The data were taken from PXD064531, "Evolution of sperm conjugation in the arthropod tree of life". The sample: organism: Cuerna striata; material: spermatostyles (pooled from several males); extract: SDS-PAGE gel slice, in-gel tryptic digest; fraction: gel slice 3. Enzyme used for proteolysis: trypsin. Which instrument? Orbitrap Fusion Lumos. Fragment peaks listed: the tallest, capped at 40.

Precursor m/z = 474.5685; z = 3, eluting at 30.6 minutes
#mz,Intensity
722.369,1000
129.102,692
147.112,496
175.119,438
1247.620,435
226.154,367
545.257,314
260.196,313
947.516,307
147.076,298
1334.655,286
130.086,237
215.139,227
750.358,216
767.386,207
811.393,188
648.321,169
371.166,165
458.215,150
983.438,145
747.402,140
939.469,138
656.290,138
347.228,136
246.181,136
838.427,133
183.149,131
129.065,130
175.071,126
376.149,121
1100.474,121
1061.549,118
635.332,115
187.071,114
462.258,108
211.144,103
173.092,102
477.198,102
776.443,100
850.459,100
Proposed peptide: SSGENPKPYDTVK, confident, 99%
Mods: none; Molecular formula: C61H96N16O23; Share of listed intensity explained: 57%; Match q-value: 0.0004; Source protein: Uncharacterized protein (g.18179, A0A1B6FYU9); Protein positions: 214-226; Cleavage: one end was not made by the enzyme; Order not shown by the fragments: G3-E4, P8-Y9
Peak identities: 129.102 y1-H2O | 130.086 y1-NH3 | 147.076 a2 | 147.112 y1 | 175.071 b2 | 187.071 internal GE | 226.154 internal PK | 246.181 y2 | 347.228 y3 | 376.149 internal PYD | 462.258 y4 | 477.198 internal PYDT | 722.369 y6 | 850.459 y7 | 947.516 y8 | 1061.549 y9 | 1247.620 y11 | 1334.655 y12